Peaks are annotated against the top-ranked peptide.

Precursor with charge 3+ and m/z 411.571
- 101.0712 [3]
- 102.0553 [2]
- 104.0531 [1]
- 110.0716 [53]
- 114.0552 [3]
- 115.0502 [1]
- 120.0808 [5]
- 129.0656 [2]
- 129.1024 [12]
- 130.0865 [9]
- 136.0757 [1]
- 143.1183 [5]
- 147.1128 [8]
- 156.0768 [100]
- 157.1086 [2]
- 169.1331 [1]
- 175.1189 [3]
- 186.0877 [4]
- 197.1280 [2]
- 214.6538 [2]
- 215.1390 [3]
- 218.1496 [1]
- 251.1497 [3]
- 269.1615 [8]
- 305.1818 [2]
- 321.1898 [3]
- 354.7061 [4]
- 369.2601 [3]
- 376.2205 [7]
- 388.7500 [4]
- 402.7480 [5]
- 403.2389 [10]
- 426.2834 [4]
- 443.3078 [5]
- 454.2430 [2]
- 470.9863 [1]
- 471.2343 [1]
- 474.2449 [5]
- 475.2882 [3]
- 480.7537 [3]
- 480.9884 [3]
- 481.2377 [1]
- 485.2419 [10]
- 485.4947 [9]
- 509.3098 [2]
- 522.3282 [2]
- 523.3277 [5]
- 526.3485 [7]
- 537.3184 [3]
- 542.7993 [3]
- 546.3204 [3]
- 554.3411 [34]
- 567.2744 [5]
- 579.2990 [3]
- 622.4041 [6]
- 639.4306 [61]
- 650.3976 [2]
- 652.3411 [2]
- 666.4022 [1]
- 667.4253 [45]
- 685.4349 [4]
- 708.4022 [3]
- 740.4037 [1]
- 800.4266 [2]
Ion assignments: 147.11 y1 +K, 218.15 y2 +A, 305.18 y3 +S, 376.22 y4 +A, 475.29 y5 +V, 546.32 y6 +A, 509.31 y10++, 115.05 b2 +GG, 129.10 y1-H2O, 130.09 y1-NH3, 740.40 b8-H2O
Possible identities: {"GGTTRTLAVASAK": 0.90}
Mods: none
Calculated monoisotopic mass: 1231.6884 Da
Cleavages seen: 8 of 12
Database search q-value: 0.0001
Protein: Serine/threonine-protein kinase DCLK2 (Dclk2, Q6PGN3)
Organism: Mus musculus
Order not fixed by the main ion series: T4-L7

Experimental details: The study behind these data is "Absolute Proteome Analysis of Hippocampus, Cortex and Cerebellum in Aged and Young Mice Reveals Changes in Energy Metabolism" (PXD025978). Sampled organism(s): Mus musculus. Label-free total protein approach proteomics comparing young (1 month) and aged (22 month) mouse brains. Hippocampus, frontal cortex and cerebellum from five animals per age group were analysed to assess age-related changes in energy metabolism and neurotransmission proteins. The proteins underwent trypsin digestion. The peptide ions were fragmented by HCD; the mass spectrometer was Q Exactive HF.